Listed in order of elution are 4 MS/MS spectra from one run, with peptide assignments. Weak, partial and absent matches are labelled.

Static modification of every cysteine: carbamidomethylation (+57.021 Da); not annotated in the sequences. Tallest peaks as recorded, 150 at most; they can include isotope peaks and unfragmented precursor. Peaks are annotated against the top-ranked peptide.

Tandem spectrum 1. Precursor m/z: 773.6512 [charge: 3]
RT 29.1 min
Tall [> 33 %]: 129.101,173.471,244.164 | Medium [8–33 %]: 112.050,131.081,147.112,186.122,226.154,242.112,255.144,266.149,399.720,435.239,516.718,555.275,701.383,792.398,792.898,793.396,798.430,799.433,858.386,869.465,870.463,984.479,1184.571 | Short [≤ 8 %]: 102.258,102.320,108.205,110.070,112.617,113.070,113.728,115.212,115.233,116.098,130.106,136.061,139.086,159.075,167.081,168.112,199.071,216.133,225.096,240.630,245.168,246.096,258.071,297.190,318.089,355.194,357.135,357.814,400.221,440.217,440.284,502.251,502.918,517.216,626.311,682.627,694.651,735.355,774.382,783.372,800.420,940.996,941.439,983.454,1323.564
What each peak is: 147.112 -> y1 +K | 244.164 -> y2 +P | 502.251 -> y4 +EE | 701.383 -> y6 +AK | 798.430 -> y7 +P | 399.720 -> y7^2 | 869.465 -> y8 +A | 435.239 -> y8^2 | 1184.571 -> y11 +AED | 792.398 -> y15^2 | 159.075 -> b2 +AS | 129.101 -> y1-H2O | 226.154 -> y2-H2O | 355.194 -> y3-H2O | 735.355 -> y14-NH3^2 | 941.439 -> y18-H3PO4^2 | 242.112 -> b3-H3PO4 | 357.135 -> b4-H3PO4 | 131.081 -> a2 | 216.133 -> internal-SK | 297.190 -> internal-PAK | 555.275 -> internal-PAKEE | 130.106 -> y1-H2O iso1 | 245.168 -> y2 iso1 | 400.221 -> y7^2 iso1 | 792.898 -> y15^2 iso1 | 793.396 -> y15^2 iso2 | 799.433 -> y7 iso1 | 870.463 -> y8 iso1
First choice: AST[Phospho]DNS[Phospho]PSSKAEDAPAKEEPK (80%); AS[Phospho]TDNS[Phospho]PSSKAEDAPAKEEPK (15%)
The site of the modification is ambiguous.
Source protein: Neuromodulin (GAP43, P17677)
Protein's organism: Homo sapiens
Neutral mass: 2317.932 Da

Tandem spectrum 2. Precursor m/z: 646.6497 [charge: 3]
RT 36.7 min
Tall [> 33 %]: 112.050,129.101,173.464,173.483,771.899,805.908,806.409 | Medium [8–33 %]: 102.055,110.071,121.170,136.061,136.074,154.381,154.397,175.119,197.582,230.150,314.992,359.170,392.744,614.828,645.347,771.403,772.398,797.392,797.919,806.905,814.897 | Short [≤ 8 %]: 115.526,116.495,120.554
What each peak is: 175.119 -> y1 +R | 392.744 -> y7^2 | 614.828 -> y11^2 | 771.403 -> y14^2 +PTD | 230.150 -> b2 +TK | 805.908 -> y15-H3PO4^2 | 102.055 -> imm. E | 771.899 -> y14^2 iso1 | 772.398 -> y14^2 iso2 | 806.409 -> y15-H3PO4^2 iso1 | 806.905 -> y15-H3PO4^2 iso2
First choice: TKS[Phospho]PTDDEVTPSAVVRR (90%)
Modified residues: phosphorylation on S3
Share of listed intensity explained: 37%
Source protein: Pleckstrin homology domain-containing family A member 6 (PLEKHA6, Q9Y2H5)
Protein's organism: Homo sapiens
Neutral mass: 1936.927 Da

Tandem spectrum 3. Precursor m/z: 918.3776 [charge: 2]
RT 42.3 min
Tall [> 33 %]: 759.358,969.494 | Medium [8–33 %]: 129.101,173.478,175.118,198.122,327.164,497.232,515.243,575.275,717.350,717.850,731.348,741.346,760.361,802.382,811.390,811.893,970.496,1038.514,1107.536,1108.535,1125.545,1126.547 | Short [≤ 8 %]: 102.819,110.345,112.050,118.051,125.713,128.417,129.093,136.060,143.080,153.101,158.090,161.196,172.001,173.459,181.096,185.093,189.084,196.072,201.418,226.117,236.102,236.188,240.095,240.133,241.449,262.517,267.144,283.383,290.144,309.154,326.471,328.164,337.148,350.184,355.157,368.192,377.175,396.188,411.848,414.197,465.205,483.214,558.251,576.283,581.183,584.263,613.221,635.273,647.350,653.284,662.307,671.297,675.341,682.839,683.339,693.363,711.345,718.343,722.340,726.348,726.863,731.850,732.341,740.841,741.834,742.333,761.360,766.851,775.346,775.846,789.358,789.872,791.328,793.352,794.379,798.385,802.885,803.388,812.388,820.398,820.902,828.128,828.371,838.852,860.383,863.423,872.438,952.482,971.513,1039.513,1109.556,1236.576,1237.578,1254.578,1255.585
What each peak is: 175.118 -> y1 +R | 290.144 -> y2 +D | 377.175 -> y3 +S | 575.275 -> y5 +PT | 662.307 -> y6 +S | 759.358 -> y7 +P | 872.438 -> y8 +I | 969.494 -> y9 +P | 740.841 -> y13^2 | 189.084 -> b2 +TS | 613.221 -> b5 +S[Phospho]KE | 158.090 -> y1-NH3 | 558.251 -> y5-NH3 | 741.346 -> y7-H2O | 742.333 -> y7-NH3 | 1038.514 -> y10-H3PO4 | 1125.545 -> y11-H3PO4 | 1254.578 -> y12-H3PO4 | 775.346 -> y14-H3PO4^2 | 515.243 -> b5-H3PO4 | 185.093 -> internal-PS | 576.283 -> y5 iso1 | 760.361 -> y7 iso1 | 761.360 -> y7 iso2 | 775.846 -> y14-H3PO4^2 iso1 | 970.496 -> y9 iso1 | 1039.513 -> y10-H3PO4 iso1 | 1126.547 -> y11-H3PO4 iso1 | 1255.585 -> y12-H3PO4 iso1
First choice: TSS[Phospho]KESS[Phospho]PIPSPTSDR (90%)
Modified residues: phosphorylation on S3 and phosphorylation on S7
Share of listed intensity explained: 45%
Source protein: Spectrin beta chain, non-erythrocytic 1 (SPTBN1, Q01082)
Protein's organism: Homo sapiens
Neutral mass: 1834.741 Da

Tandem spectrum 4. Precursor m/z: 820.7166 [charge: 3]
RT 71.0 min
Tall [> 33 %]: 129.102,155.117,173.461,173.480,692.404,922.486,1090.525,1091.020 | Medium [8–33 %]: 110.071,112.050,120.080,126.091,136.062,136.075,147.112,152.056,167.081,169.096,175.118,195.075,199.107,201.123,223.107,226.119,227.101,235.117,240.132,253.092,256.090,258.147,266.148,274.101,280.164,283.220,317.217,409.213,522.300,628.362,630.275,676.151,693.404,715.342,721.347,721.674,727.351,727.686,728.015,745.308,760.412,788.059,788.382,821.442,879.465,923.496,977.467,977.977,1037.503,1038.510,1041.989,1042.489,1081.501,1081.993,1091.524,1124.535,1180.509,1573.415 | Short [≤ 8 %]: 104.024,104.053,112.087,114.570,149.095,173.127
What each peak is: 175.118 -> y1 +R | 409.213 -> y3 +FS | 522.300 -> y4 +L | 692.404 -> y6 +GL | 922.486 -> y8 +TE | 1037.503 -> y9 +D | 1124.535 -> y10 +S | 977.467 -> y17^2 | 1041.989 -> y18^2 +E | 1090.525 -> y19^2 +P | 727.351 -> y19^3 | 1081.501 -> y19-H2O^2 | 280.164 -> b3-H3PO4 | 253.092 -> a2 | 788.059 -> precursor-H3PO4^3 | 112.087 -> imm. R-NH3 | 120.080 -> imm. F | 693.404 -> y6 iso1 | 727.686 -> y19^3 iso1 | 728.015 -> y19^3 iso2 | 923.496 -> y8 iso1 | 977.977 -> y17^2 iso1 | 1038.510 -> y9 iso1 | 1042.489 -> y18^2 iso1 | 1091.020 -> y19^2 iso1 | 1091.524 -> y19^2 iso2
First choice: S[Phospho]LPELDRDKSDSDTEGLLFSR (90%)
Modified residues: phosphorylation on S1
Share of listed intensity explained: 41%
Source protein: Band 4.1-like protein 1 (EPB41L1, Q9H4G0)
Protein's organism: Homo sapiens
Neutral mass: 2459.128 Da

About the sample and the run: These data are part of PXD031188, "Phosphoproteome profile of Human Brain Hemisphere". The sample originates from Homo sapiens. Recorded for this sample: material: brain, frontal cortex; hemisphere: left; extract: TiO2 phosphopeptide enrichment. Protein digestion was performed with trypsin. Fragmentation was carried out by HCD, with Orbitrap Fusion as the instrument.